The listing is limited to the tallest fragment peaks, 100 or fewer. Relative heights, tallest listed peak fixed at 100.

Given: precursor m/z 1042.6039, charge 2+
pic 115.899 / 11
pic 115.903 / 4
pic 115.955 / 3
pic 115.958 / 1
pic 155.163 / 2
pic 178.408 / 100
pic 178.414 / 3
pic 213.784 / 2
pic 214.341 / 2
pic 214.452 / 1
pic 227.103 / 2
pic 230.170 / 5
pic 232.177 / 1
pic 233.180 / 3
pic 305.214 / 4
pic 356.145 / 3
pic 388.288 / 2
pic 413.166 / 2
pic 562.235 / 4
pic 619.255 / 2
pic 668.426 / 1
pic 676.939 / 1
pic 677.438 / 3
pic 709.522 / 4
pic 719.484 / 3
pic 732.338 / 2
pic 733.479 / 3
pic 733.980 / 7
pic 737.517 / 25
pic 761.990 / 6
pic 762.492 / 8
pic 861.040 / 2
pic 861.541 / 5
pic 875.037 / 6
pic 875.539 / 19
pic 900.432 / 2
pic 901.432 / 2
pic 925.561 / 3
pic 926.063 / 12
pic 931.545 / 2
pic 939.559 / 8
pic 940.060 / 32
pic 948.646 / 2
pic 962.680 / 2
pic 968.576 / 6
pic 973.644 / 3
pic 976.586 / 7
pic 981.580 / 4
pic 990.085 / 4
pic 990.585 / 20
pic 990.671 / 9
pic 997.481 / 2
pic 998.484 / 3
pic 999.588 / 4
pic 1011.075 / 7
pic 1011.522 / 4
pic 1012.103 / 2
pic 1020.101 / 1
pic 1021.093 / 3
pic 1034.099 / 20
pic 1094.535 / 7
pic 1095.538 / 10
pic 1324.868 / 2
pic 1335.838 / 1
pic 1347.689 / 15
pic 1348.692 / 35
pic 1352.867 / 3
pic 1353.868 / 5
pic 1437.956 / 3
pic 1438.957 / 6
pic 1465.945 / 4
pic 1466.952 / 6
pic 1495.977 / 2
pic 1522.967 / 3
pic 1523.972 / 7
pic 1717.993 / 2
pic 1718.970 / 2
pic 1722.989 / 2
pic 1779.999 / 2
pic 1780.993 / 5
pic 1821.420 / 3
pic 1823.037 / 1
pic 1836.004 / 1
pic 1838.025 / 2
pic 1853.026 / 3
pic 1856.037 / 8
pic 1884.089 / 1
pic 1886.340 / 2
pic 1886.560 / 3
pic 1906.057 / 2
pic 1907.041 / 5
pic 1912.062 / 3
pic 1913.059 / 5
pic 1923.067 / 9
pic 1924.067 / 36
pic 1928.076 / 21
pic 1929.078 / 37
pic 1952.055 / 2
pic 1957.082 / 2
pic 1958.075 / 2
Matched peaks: 305.214 cleaved tag, 356.145 int. PEE, 413.166 int. GPEE, 562.235 y5, 619.255 y6, 668.426 b7-NH3^2+, 676.939 b7^2+, 709.522 a1, 732.338 y7, 733.479 b8^2+, 737.517 b1, 761.990 b9^2+, 762.492 b9^2+ isotope, 875.037 b11^2+, 900.432 y9, 901.432 y9 isotope, 939.559 b12^2+, 962.680 a3, 973.644 b3-NH3, 990.085 b13^2+, 990.671 b3, 997.481 y10, 1034.099 precursor-NH3^2+, 1094.535 y11, 1095.538 y11 isotope, 1324.868 a7, 1335.838 b7-NH3, 1347.689 y13, 1352.867 b7, 1437.956 a8, 1465.945 b8, 1466.952 b8 isotope, 1522.967 b9
Putative peptide: [TMTpro]-K[TMTpro]PRPPPALGPEETS, 0.99
Formula: C81[13C]14H156N20[15N]4O27
Calculated monoisotopic mass: 2083.1923 Da
Mass error: +0.5 ppm
Bond coverage: 10 of 13
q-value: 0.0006
Protein match: Protein SET (SET, Q01105)
Observed mass: 2083.193 Da
Peptide ends: one end was not made by the enzyme
Stretches of unproven order: P2-R3, P6-A7, P10-E11

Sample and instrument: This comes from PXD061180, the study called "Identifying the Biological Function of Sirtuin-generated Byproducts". The sample under study is from Homo sapiens. Sample details: strain: HCT116; material: cell lysate; extract: soluble fraction after 48-58 °C heat gradient; multiplexed treatments: water control, O-acetyl-ADP-ribose, ADP-ribose, nicotinamide, NAD, AMP (1 mM each). Protease for the digest: trypsin. MS instrument: Orbitrap Fusion Lumos | fragmentation: HCD.